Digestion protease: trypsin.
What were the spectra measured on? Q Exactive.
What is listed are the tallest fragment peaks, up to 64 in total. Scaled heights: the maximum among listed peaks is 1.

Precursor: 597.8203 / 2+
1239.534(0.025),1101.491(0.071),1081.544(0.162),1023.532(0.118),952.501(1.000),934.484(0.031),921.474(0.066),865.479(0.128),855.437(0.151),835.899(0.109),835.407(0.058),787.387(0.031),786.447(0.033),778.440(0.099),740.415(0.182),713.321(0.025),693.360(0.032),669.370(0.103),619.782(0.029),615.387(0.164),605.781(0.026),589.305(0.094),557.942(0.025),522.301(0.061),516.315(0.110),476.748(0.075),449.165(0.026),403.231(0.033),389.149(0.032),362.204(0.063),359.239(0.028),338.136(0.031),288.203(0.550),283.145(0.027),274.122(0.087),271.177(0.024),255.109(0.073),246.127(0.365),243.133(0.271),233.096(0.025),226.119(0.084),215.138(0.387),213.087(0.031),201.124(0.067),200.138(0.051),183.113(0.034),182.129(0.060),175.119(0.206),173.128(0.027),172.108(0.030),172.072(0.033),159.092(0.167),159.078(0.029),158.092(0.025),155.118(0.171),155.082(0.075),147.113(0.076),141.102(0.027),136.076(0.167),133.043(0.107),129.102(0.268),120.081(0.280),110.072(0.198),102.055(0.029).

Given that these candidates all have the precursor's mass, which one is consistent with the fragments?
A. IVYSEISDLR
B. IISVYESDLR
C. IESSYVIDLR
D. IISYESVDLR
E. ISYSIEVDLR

C = IESSYVIDLR. b and y ions that find a matching peak: 4 for A, 4 for B, 10 for C, 4 for D and 5 for E.

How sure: very strong, 99%
Ions assigned: immonium E at 102.055; immonium Y at 136.076; y1-NH3 at 158.092; y1 at 175.119; a2 at 215.138; b2 at 243.133; y2-NH3 at 271.177; y2 at 288.203; internal SSY at 338.136; y3 at 403.231; y4 at 516.315; prec-NH3++ at 589.305; y5 at 615.387; y6 at 778.440; y7 at 865.479; y8-H2O at 934.484; y8 at 952.501; y9 at 1081.544